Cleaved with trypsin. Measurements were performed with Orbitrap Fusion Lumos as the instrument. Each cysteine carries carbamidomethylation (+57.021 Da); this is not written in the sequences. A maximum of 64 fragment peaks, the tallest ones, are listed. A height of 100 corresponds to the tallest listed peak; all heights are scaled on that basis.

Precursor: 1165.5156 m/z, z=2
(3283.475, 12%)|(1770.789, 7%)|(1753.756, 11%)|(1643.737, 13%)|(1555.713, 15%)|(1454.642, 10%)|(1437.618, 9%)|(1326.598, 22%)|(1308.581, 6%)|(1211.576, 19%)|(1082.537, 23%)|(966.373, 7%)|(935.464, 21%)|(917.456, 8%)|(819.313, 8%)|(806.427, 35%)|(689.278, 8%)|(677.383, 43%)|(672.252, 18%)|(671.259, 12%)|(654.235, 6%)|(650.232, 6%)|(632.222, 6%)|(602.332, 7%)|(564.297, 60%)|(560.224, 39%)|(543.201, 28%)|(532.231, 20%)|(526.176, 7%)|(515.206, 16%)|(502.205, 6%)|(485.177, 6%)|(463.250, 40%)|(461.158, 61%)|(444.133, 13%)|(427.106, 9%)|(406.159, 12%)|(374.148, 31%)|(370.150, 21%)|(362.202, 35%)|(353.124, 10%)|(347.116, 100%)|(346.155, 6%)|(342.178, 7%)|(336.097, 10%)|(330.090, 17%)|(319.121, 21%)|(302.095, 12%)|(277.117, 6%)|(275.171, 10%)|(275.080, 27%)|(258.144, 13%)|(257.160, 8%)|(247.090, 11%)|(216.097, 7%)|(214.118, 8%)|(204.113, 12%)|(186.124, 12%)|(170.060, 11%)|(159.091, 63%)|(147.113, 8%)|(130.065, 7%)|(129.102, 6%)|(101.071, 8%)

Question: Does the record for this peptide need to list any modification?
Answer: No modifications to list.

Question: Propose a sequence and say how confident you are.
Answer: WCNVQSTQDEFEELTTSQK
Match confidence: 0.99

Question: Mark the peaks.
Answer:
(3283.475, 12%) n/a|(1770.789, 7%) y15|(1753.756, 11%) y15-NH3|(1643.737, 13%) n/a|(1555.713, 15%) y13|(1454.642, 10%) y12|(1437.618, 9%) y12-NH3|(1326.598, 22%) y11|(1308.581, 6%) y11-H2O|(1211.576, 19%) y10|(1082.537, 23%) y9|(966.373, 7%) n/a|(935.464, 21%) y8|(917.456, 8%) y8-H2O|(819.313, 8%) n/a|(806.427, 35%) y7|(689.278, 8%) n/a|(677.383, 43%) y6|(672.252, 18%) n/a|(671.259, 12%) b5-NH3|(654.235, 6%) n/a|(650.232, 6%) n/a|(632.222, 6%) n/a|(602.332, 7%) n/a|(564.297, 60%) y5|(560.224, 39%) b4|(543.201, 28%) b4-NH3|(532.231, 20%) a4|(526.176, 7%) n/a|(515.206, 16%) n/a|(502.205, 6%) int CNVQ|(485.177, 6%) n/a|(463.250, 40%) y4|(461.158, 61%) b3|(444.133, 13%) b3-NH3|(427.106, 9%) n/a|(406.159, 12%) int EFE|(374.148, 31%) int CNV|(370.150, 21%) n/a|(362.202, 35%) y3|(353.124, 10%) n/a|(347.116, 100%) b2|(346.155, 6%) n/a|(342.178, 7%) int NVQ|(336.097, 10%) n/a|(330.090, 17%) n/a|(319.121, 21%) a2|(302.095, 12%) n/a|(277.117, 6%) int EF|(275.171, 10%) y2|(275.080, 27%) int CN|(258.144, 13%) y2-NH3|(257.160, 8%) y2-H2O|(247.090, 11%) n/a|(216.097, 7%) int QS|(214.118, 8%) int NV|(204.113, 12%) n/a|(186.124, 12%) int NV-CO|(170.060, 11%) n/a|(159.091, 63%) immonium W|(147.113, 8%) y1|(130.065, 7%) n/a|(129.102, 6%) y1-H2O|(101.071, 8%) immonium Q

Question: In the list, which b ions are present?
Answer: b2, b3 and b4.